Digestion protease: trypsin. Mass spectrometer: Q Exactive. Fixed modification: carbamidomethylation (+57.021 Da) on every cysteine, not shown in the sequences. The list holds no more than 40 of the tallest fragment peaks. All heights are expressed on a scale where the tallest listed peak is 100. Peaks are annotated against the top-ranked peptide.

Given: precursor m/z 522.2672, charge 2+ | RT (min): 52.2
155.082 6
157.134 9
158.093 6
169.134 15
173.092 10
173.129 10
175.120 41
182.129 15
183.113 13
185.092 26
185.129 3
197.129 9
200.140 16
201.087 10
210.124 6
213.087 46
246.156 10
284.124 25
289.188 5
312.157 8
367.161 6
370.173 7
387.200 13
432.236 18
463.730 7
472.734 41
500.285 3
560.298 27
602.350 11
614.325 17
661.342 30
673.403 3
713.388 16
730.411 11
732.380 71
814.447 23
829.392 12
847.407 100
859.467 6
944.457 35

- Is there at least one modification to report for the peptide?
  No, nothing to report.

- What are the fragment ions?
  175.120 → y1
246.156 → y2
432.236 → y3
560.298 → y4
661.342 → y5
732.380 → y6
847.407 → y7
944.457 → y8
472.734 → y8 2+
197.129 → b2
312.157 → b3
158.093 → y1-NH3
829.392 → y7-H2O
463.730 → y8-H2O 2+
169.134 → a2
155.082 → int. AT-H2O
173.092 → int. AT
185.092 → int. PD-CO
213.087 → int. PD
284.124 → int. PDA

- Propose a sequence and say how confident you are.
  VPDATQWAR
Probability correct: 0.99
Also possible: nothing close

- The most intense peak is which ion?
  m/z 847.407, ion y7, the last 7 residues (DATQWAR), charge 1+.